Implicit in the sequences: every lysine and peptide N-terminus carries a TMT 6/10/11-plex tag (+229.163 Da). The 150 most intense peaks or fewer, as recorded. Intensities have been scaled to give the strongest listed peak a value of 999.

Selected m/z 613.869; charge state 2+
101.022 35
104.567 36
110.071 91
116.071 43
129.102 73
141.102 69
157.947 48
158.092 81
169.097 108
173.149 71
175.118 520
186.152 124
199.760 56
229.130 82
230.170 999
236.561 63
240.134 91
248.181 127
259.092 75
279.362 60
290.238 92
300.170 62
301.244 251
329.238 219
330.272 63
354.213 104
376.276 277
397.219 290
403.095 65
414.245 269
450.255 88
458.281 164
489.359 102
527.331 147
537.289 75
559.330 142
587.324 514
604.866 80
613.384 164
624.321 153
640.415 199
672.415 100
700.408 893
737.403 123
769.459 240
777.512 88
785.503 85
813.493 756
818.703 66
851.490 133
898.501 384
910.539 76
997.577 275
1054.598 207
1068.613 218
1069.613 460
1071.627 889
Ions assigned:
141.102	internal-PA-CO
158.092	y1-NH3
169.097	internal-PA
175.118	y1
229.130	y2-NH3
230.170	tag ion
240.134	internal-PAA
259.092	internal-EE
300.170	y3-NH3
301.244	a1
329.238	b1
397.219	y4-NH3
414.245	y4
458.281	b2
527.331	y5
559.330	a3
587.324	b3
604.866	p-H2O++
640.415	y6
672.415	a4
700.408	b4
769.459	y7
785.503	a5
813.493	b5
898.501	y8
910.539	b6
Call: VEEIIPAAR, 99%
Mods: only the fixed ones; Elemental formula: C52[13C]4H96N13[15N]O16; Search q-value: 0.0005; Measured neutral mass: 1225.723 Da; Order not fixed by the main ion series: none

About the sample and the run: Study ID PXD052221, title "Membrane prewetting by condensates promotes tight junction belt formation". Origin (species): Canis lupus familiaris. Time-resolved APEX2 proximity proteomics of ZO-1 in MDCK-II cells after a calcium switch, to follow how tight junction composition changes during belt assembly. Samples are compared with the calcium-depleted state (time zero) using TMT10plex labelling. Conditions of this sample: strain: MDCK-II. Proteins were digested with trypsin. Tandem mass spectra were obtained on Orbitrap Fusion Lumos.